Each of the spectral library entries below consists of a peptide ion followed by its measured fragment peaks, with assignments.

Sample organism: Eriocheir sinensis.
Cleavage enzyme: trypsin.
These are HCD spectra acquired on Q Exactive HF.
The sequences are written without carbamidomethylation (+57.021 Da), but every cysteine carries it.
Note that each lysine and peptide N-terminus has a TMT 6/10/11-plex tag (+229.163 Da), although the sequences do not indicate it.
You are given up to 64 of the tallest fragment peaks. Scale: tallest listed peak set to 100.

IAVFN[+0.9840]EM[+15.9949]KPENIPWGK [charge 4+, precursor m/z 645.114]
(110.0715) 12
(120.0809) 24 "immonium F"
(125.0711) 17
(133.0430) 10
(136.0756) 10
(159.0916) 8 "immonium W"
(175.1189) 7
(199.1076) 10 "PE-CO internal"
(227.1024) 16 "PE internal"
(230.1700) 51 "tag ion"
(248.1806) 11
(256.1443) 19 "PW-CO internal"
(282.1443) 9
(284.1389) 15 "PW internal"
(296.1235) 6
(301.6783) 10 "y3-NH3(2+)"
(313.1505) 5
(315.2589) 8 "a1"
(341.1450) 28 "PEN internal"
(343.2541) 16 "b1"
(358.7178) 67 "y4(2+)"
(376.2752) 34 "y1"
(385.2552) 11
(414.2910) 23 "b2"
(415.2497) 5
(433.2966) 96 "y2"
(451.1927) 5
(454.2303) 5 "PENI internal"
(485.3649) 5 "a3"
(495.0809) 7
(505.2997) 7 "M[+15.9949]K internal"
(513.3594) 44 "b3"
(532.3229) 13
(536.3058) 33
(546.2894) 15
(586.8437) 6
(617.3660) 6
(619.3760) 71 "y3"
(635.3745) 7
(642.3776) 5
(658.9000) 6
(660.4278) 22 "b4"
(672.8993) 22
(690.9006) 11
(695.8947) 6 "b8-H2O(2+)"
(704.8989) 41 "b8(2+)"
(709.9108) 5
(715.4276) 5
(716.4285) 100 "y4"
(775.4541) 28 "b5"
(803.3657) 6
(805.4405) 13
(811.5193) 5
(817.9456) 7 "b10(2+)"
(828.9722) 8
(842.9676) 26
(874.9672) 37 "b11(2+)"
(885.5140) 11
(899.5167) 7
(902.4357) 12
(904.4979) 11 "b6"
(917.5090) 8
(931.5088) 13 "b12(2+)"
(1031.5339) 11
How sure: 99%